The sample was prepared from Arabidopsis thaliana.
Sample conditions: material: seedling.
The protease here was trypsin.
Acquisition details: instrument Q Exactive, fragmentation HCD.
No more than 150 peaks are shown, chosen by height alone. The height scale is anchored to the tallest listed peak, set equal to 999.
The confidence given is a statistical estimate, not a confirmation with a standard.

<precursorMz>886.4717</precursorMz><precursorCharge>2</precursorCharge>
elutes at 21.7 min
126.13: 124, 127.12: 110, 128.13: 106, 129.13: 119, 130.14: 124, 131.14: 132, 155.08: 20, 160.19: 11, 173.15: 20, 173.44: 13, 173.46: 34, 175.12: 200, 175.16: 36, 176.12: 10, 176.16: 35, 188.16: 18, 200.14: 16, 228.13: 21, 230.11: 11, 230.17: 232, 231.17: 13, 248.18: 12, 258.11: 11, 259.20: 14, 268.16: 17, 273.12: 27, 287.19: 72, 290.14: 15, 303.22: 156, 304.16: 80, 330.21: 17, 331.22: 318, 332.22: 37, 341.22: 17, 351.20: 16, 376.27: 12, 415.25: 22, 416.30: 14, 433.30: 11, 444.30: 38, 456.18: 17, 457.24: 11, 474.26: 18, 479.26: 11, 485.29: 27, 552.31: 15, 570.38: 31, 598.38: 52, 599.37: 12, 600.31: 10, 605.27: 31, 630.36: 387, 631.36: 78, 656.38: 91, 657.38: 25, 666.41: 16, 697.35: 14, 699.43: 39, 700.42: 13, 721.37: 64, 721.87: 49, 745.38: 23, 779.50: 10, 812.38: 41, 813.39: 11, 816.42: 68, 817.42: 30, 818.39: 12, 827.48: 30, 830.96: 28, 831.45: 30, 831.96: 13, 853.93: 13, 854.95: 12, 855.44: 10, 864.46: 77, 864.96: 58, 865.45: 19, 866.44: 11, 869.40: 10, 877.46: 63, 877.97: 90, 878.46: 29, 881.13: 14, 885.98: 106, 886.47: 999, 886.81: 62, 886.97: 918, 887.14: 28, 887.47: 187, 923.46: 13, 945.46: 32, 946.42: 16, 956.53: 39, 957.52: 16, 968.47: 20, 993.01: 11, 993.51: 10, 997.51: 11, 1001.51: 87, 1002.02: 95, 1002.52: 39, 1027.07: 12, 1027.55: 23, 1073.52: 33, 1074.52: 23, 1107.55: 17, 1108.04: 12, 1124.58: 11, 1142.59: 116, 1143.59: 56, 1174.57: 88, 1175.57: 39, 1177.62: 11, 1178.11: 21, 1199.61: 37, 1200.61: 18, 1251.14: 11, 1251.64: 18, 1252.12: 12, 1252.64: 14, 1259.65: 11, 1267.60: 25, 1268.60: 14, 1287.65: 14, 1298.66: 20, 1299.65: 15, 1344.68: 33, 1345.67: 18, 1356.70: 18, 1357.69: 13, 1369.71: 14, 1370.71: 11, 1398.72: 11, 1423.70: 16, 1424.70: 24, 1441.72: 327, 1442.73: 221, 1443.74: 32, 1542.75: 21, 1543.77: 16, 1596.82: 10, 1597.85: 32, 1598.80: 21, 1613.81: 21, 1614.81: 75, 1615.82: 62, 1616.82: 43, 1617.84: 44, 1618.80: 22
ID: (tmt)-TPGLTQEAN(deam)GVAIDR
Probability: 99%
Close rivals: none
Modified residues: a TMT 6/10/11-plex tag on the N-terminus and deamidation on N9
Molecular formula: C72[13C]4H127N20[15N]O27
Theoretical neutral mass: 1770.9315 Da
Precursor error: -1.5 ppm
Intensity explained: 73%
Precursor neutral mass: 1770.929 Da
Residues the ladder does not order: none
Peak labels: 126.13 = reporter ion, 127.12 = reporter ion, 128.13 = reporter ion, 129.13 = reporter ion, 130.14 = reporter ion, 131.14 = reporter ion, 155.08 = int(PG), 175.12 = y1, 176.12 = y1+i, 230.11 = int(TQ), 230.17 = whole tag, 231.17 = whole tag+i, 258.11 = int(QE), 268.16 = int(PGL), 273.12 = y2-17, 290.14 = y2, 303.22 = a1, 331.22 = b1, 332.22 = b1+i, 341.22 = int(GVAI), 457.24 = y4-17, 474.26 = y4, 485.29 = b3, 570.38 = a4, 598.38 = b4, 630.36 = y6, 631.36 = y6+i, 699.43 = b5, 721.37 = y14^2, 721.87 = y14^2+i, 745.38 = y7, 816.42 = y8, 817.42 = y8+i, 827.48 = b6, 877.46 = prec-18^2, 877.97 = prec-17^2, 878.46 = prec-17^2+i, 886.47 = prec^2, 886.97 = prec^2+i, 887.47 = prec^2+2i, 945.46 = y9, 956.53 = b7, 1027.55 = b8, 1073.52 = y10, 1074.52 = y10+i, 1124.58 = b9-18, 1142.59 = b9, 1143.59 = b9+i, 1174.57 = y11, 1175.57 = y11+i, 1199.61 = b10, 1200.61 = b10+i, 1287.65 = y12, 1298.66 = b11, 1344.68 = y13, 1369.71 = b12, 1370.71 = b12+i, 1423.70 = y14-18, 1424.70 = y14-17, 1441.72 = y14, 1442.73 = y14+i, 1597.85 = b14